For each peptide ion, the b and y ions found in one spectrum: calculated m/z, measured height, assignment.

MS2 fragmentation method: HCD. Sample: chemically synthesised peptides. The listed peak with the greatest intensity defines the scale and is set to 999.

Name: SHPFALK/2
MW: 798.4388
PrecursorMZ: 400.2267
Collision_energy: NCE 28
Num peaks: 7
147.113 289 y1
225.098 999 b2
331.234 105 y3
356.711 90 y6^2
540.257 106 b5
575.355 988 y5
653.341 71 b6

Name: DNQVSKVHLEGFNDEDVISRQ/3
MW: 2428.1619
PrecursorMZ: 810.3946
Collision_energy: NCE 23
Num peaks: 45
147.076 144 y1
230.077 295 b2
303.178 109 y2
358.136 812 b3
390.210 566 y3
454.733 492 b8^2
457.204 399 b4
503.294 610 y4
511.275 404 b9^2
538.254 35 y9^2
544.236 52 b5
575.796 821 b10^2
602.362 447 y5
604.307 324 b11^2
611.789 34 y10^2
640.299 41 y11^2
672.331 24 b6
677.841 278 b12^2
704.821 68 y12^2
717.389 433 y6
734.863 367 b13^2
761.363 252 y13^2
771.400 238 b7
792.376 601 b14^2
829.892 461 y14^2
846.432 443 y7
856.897 232 b15^2
879.426 197 y15^2
908.458 230 b8
914.411 385 b16^2
943.474 164 y16^2
961.458 325 y8
963.945 219 b17^2
986.990 999 y17^2
1020.487 121 b18^2
1036.524 637 y18^2
1064.003 25 b19^2
1075.501 398 y9
1100.553 111 y19^2
1142.054 68 b20^2
1150.585 62 b10
1207.607 35 b11
1222.570 85 y10
1279.591 253 y11
1408.634 76 y12

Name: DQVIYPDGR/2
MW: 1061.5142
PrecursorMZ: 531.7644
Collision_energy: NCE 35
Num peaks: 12
175.119 38 y1
222.614 11 y4^2
232.140 564 y2
244.093 999 b2
304.145 11 y5^2
343.161 291 b3
347.167 58 y3
444.220 281 y4
456.245 24 b4
607.283 494 y5
720.367 592 y6
819.436 367 y7

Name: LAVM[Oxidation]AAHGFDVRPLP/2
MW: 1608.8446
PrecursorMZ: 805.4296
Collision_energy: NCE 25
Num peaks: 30
116.071 35 y1
185.128 49 b2
284.197 50 b3
326.207 62 y3
431.232 65 b4
482.309 91 y4
502.269 83 b5
519.280 65 y9^2
554.799 25 y10^2
573.307 136 b6
581.377 999 y5
590.317 58 y11^2
642.830 138 b12^2
663.835 221 y12^2
696.404 90 y6
710.365 235 b7
713.369 335 y13^2
747.898 438 b14^2
748.888 89 y14^2
767.387 53 b8
843.472 63 y7
900.494 412 y8
914.455 50 b9
1029.482 646 b10
1037.553 411 y9
1108.590 144 y10
1128.551 57 b11
1179.627 119 y11
1284.652 46 b12
1326.662 31 y12

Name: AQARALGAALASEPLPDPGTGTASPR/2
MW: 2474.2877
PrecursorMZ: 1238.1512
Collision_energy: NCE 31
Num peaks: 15
175.119 9 y1
200.103 5 b2
272.172 14 y2
427.241 13 b4
588.310 5 y6
843.432 999 y9
923.542 6 b10
994.579 5 b11
1055.512 9 y11
1210.654 58 b13
1265.648 41 y13
1420.791 14 b15
1481.723 5 y15
1632.870 423 b17
1736.881 5 y18

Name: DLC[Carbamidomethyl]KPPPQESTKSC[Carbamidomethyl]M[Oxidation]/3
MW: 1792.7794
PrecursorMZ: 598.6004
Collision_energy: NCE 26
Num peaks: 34
166.053 46 y1
229.118 327 b2
307.652 18 b5^2
321.633 5 y5^2
326.084 20 y2
356.178 125 b6^2
365.149 11 y6^2
389.149 199 b3
404.705 66 b7^2
413.116 27 y3
429.670 18 y7^2
468.734 74 b8^2
517.244 54 b4
533.255 65 b9^2
541.211 33 y4
542.226 79 y9^2
576.771 8 b10^2
590.752 67 y10^2
614.297 38 b5
639.279 624 y11^2
642.259 94 y5
703.326 354 y12^2
711.349 38 b6
729.291 231 y6
734.859 5 b13^2
783.341 999 y13^2
814.874 13 b14^2
858.333 219 y7
936.461 32 b8
986.392 35 y8
1065.503 7 b9
1083.445 17 y9
1180.497 8 y10
1277.550 36 y11

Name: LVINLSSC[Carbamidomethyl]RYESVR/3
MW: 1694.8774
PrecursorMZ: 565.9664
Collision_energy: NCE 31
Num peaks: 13
175.119 34 y1
213.160 139 b2
326.244 4 b3
361.219 26 y3
440.287 9 b4
485.232 8 y7^2
528.748 40 y8^2
572.264 155 y9^2
628.806 137 y10^2
653.325 13 y5
685.828 429 y11^2
742.370 999 y12^2
791.904 130 y13^2

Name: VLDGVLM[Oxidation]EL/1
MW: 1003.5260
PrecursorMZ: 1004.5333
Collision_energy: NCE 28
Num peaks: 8
385.208 551 b4
408.180 999 y3
484.277 610 b5
521.264 812 y4
597.361 456 b6
744.396 217 b7
792.381 479 y7
905.465 332 y8

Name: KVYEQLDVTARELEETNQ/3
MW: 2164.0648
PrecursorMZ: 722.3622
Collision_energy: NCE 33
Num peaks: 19
147.076 999 y1
228.171 79 b2
261.119 169 y2
324.671 13 b5^2
362.167 46 y3
391.234 65 b3
438.727 13 b7^2
520.277 70 b4
648.335 86 b5
652.354 44 b11^2
716.875 96 b12^2
761.419 69 b6
773.417 147 b13^2
837.938 192 b14^2
876.446 130 b7
902.460 192 b15^2
952.984 84 b16^2
975.515 48 b8
1010.005 59 b17^2

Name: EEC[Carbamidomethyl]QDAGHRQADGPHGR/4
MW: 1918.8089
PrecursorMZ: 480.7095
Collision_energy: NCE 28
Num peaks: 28
175.119 30 y1
185.103 96 y3^2
232.140 113 y2
233.630 62 y4^2
259.092 89 b2
262.140 829 y5^2
319.654 21 y6^2
331.837 85 y9^3
369.199 125 y3
377.524 132 y10^3
396.531 375 y11^3
419.123 27 b3
420.210 843 y12^3
458.552 983 y13^3
466.252 74 y4
497.252 100 y9^2
501.238 331 y14^3
523.274 350 y5
554.582 999 y15^3
565.782 75 y10^2
594.292 236 y11^2
597.596 33 y16^3
629.811 231 y12^2
638.300 79 y6
687.325 393 y13^2
699.279 56 b12^2
709.338 27 y7
751.354 59 y14^2